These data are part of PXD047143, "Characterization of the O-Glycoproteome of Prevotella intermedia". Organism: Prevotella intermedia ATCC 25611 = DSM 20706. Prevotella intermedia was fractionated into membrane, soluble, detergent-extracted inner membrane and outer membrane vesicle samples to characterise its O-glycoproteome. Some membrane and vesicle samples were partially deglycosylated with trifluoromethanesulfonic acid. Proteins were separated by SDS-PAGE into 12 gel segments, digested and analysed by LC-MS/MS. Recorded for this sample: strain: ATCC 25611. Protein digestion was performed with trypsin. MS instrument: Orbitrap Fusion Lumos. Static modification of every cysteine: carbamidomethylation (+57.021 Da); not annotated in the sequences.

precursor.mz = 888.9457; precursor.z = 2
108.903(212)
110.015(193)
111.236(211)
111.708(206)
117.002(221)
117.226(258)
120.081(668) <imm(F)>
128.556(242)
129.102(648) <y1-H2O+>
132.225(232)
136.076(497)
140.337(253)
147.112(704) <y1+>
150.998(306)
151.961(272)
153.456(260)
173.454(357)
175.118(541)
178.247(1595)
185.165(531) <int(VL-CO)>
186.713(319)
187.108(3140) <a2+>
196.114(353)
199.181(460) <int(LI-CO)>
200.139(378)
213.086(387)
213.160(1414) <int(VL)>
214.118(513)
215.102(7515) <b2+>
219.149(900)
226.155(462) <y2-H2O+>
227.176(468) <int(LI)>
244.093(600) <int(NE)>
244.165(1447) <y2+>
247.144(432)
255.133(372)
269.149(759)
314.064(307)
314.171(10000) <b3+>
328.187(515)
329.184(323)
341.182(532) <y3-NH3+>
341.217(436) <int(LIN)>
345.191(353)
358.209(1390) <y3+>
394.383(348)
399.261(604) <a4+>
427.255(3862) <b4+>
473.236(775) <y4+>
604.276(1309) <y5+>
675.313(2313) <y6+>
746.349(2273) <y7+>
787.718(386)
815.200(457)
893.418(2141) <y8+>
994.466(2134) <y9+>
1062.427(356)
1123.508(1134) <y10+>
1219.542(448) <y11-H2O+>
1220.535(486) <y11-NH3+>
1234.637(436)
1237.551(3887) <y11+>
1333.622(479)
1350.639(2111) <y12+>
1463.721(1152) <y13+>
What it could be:
1. DVVLINETFAAMDNPK, probability 99%
Modified residues: none; Elemental formula: C78H125N19O26S; Intensity explained: 79%; From protein: Tetraacyldisaccharide 4'-kinase (lpxK, A0A2G8I3L2); Position in protein: 293-308; Residues whose order the peaks leave open: D1-V2